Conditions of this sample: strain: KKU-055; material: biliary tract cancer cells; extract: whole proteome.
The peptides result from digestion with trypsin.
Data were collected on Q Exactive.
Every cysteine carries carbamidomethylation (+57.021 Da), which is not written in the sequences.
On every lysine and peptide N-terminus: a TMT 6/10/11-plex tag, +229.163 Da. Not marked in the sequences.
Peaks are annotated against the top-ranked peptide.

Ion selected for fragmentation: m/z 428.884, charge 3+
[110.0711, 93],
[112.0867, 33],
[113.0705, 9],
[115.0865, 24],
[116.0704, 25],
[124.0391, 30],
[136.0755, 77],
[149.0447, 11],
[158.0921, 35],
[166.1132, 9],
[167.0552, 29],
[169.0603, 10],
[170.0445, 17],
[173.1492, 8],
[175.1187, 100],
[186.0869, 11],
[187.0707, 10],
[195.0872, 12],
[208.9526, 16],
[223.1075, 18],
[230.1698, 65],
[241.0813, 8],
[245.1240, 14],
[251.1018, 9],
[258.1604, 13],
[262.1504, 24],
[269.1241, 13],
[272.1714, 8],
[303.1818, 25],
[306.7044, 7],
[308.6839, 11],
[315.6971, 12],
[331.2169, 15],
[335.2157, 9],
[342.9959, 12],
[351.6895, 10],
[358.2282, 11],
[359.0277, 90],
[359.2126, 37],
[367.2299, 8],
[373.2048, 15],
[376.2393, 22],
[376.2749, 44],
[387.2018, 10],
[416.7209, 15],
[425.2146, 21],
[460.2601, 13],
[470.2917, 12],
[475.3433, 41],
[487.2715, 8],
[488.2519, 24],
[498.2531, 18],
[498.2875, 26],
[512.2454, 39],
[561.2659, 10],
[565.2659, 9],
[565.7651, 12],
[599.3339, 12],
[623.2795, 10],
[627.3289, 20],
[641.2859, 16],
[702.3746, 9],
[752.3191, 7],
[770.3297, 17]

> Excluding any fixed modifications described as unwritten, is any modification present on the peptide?
Modified: yes (deamidation on Q1).

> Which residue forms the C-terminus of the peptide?
Residue: arginine (R).

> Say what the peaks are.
{"175.12": "y1", "136.08": "Y immonium", "230.17": "whole tag", "512.25": "y4", "359.21": "b1", "158.09": "y1-NH3", "112.09": "R-NH3 immonium", "498.29": "b2-NH3", "262.15": "y2", "425.21": "y3", "627.33": "b3-NH3", "770.33": "y6", "641.29": "y5", "331.22": "a1", "245.12": "y2-NH3", "258.16": "b2++", "387.20": "b4++", "623.28": "y5-H2O", "752.32": "y6-H2O"}

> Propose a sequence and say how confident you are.
Q[Deamidated]REESYSR - 99%